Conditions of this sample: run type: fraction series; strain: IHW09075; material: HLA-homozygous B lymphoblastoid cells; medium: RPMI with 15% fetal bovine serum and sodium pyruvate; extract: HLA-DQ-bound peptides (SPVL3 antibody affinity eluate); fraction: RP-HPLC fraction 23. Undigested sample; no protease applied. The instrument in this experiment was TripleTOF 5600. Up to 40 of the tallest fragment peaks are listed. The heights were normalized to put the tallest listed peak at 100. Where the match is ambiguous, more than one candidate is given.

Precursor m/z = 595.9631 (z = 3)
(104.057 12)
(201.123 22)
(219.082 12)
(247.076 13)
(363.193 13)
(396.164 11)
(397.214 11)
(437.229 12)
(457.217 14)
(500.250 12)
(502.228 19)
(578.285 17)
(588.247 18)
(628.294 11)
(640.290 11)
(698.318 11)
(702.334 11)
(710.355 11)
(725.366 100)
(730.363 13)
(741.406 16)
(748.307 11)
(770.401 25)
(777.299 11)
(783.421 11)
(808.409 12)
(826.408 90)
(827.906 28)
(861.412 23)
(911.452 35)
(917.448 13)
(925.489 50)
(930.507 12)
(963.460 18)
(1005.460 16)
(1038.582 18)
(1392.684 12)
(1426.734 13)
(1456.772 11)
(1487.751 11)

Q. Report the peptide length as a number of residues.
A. Its length is 15 residues.

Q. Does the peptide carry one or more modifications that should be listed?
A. No.

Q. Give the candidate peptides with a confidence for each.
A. MDLSDWLVTPQESHK (high, 90%)

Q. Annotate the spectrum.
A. 500.250 y4, 628.294 y5, 725.366 y6, 363.193 y6 2+, 826.408 y7, 925.489 y8, 1038.582 y9, 1426.734 y12, 770.401 y13 2+, 827.906 y14 2+, 247.076 b2, 748.307 b6, 861.412 b7, 808.409 y7-H2O, 104.057 a1, 219.082 a2, 201.123 int. LS, 502.228 int. LSDW

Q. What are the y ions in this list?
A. y4, y5, y6, y7, y8, y9, y12, y13 and y14.

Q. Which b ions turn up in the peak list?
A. b2, b6 and b7.